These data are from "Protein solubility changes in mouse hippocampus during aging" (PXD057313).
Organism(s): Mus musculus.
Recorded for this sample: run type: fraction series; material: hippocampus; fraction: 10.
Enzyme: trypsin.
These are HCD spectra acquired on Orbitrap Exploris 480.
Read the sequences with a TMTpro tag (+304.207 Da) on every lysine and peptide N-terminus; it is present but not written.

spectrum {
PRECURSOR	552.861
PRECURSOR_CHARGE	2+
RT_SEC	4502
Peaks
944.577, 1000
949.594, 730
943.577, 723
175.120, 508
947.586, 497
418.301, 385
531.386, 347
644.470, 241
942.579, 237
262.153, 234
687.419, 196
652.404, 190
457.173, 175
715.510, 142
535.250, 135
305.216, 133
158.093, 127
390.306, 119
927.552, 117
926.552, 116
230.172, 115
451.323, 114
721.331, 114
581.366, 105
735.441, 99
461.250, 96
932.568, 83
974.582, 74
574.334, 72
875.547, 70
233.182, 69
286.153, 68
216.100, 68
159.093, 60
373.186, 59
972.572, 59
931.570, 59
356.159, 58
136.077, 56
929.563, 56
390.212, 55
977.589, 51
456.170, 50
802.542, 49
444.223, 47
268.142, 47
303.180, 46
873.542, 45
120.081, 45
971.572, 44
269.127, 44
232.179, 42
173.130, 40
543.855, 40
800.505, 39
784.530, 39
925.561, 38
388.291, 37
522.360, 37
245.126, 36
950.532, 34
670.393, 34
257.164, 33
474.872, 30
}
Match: ILIASQR
Est. probability: 99%
Mods: only the fixed ones
Molecular formula: C43[13C]7H90N12[15N]2O13
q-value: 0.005
From protein: Microtubule-associated tumor suppressor candidate 2 homolog (Mtus2, Q3UHD3)
Species: Mus musculus
Precursor neutral mass: 1103.707 Da
Peak assignments:
* 158.093 = y(1)-NH3
* 175.120 = y(1)
* 286.153 = y(2)-NH3
* 303.180 = y(2)
* 305.216 = whole tag
* 373.186 = y(3)-NH3
* 390.212 = y(3)
* 390.306 = a(1)
* 418.301 = b(1)
* 444.223 = y(4)-NH3
* 461.250 = y(4)
* 531.386 = b(2)
* 543.855 = precursor-H2O^2
* 574.334 = y(5)
* 644.470 = b(3)
* 670.393 = y(6)-NH3
* 687.419 = y(6)
* 715.510 = b(4)
* 784.530 = b(5)-H2O
* 802.542 = b(5)